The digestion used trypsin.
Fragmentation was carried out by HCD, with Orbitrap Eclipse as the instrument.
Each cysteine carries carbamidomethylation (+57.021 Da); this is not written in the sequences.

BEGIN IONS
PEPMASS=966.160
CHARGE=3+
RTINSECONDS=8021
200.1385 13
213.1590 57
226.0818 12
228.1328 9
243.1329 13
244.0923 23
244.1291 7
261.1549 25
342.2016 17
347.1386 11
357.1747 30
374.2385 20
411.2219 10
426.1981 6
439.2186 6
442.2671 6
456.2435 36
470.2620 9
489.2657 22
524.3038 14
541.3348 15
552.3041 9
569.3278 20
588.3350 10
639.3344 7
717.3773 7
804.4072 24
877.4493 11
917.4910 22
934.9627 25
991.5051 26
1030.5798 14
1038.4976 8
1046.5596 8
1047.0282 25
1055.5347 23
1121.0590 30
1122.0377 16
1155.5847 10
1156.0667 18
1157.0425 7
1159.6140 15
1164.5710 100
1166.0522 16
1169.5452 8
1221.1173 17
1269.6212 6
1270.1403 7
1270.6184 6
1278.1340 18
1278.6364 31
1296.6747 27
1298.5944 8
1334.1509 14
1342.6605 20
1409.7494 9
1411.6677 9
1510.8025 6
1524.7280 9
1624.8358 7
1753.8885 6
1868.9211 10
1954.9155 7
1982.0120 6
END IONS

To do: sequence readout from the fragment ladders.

For precursor m/z 966.160 and charge 3+: neutral mass 2895.458 Da.

Starting from water plus a proton (19.018), the y series reads from the C-terminus:
y2 261.1549: +242.1371 = tentatively E + L/I, or K + N, order unknown
y3 374.2385: +113.0836 = L/I
y4 489.2657: +115.0272 = D
y5 588.3350: +99.0693 = V
y6 717.3773: +129.0423 = E
y7 804.4072: +87.0299 = S
y8 917.4910: +113.0838 = L/I
y9 1030.5798: +113.0888 = L/I
y10 1159.6140: +129.0342 = E
y11 1296.6747: +137.0607 = H
y12 1409.7494: +113.0747 = L/I
y13 1510.8025: +101.0531 = T
y14 1624.8358: +114.0333 = N
y15 1753.8885: +129.0527 = E
y16 1868.9211: +115.0326 = D
y17 1982.0120: +113.0909 = L/I
Subtracting the last y ion from MH+: 914.45 = unidentified residues

With a proton (1.007) as the starting point, the b ladder from the N-terminus reads:
b2 213.1590: +212.1517 = tentatively L/I + V, order unknown
b3 342.2016: +129.0426 = E
b4 456.2435: +114.0419 = N
b5 569.3278: +113.0843 = L/I

Across the two ladders, b 569.3278 to the complement of y 1982.0120: 346.13 = unidentified residues

That gives {212.1517}ENL{346.13}LDENTLHELLSEVDL{242.1371}; these steps do not settle the rest. Mass does not tell L from I, so L stands for either.

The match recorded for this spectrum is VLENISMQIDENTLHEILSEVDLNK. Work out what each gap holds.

- VL: calculated 212.152, observed 212.1517
- SMQ: calculated 346.131, observed 346.13
- NK: calculated 242.138, observed 242.1371
The peptide's calculated mass is 2895.454 Da.

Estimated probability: 99%
Peaks accounted for:
- 1164.57: y20++
- 213.16: b2+
- 456.24: b4+
- 1278.64: y22++ iso1
- 1121.06: y19++
- 357.17: int LEN
- 1296.67: y11+
- 991.51: y17++
- 261.15: y2+
- 1047.03: b18++
- 934.96: y16++
- 804.41: y7+
- 1055.53: y18++
- 244.09: int EN
- 917.49: y8+
- 489.27: y4+
- 374.24: y3+
- 569.33: b5+
- 1342.66: y23++
- 1278.13: y22++
- 1156.07: y20-NH3++
- 1221.12: y21++
- 342.20: b3+
- 541.33: a5+
- 1159.61: y10+
- 1334.15: y23-NH3++
- 1030.58: y9+
- 200.14: int NI-CO
- 243.13: int LE
- 226.08: int EN-H2O
- 877.45: y15++
- 347.14: int SMQ
- 588.34: y5+
- 1868.92: y16+
- 1409.75: y12+
- 228.13: int NI
- 470.26: int LENI
- 552.30: b5-NH3+
- 1624.84: y14+
- 244.13: y2-NH3+
- 717.38: y6+
- 639.33: b6-NH3+
- 439.22: b4-NH3+
- 1510.80: y13+
- 1753.89: y15+
- 1269.62: y22-NH3++
- 1982.01: y17+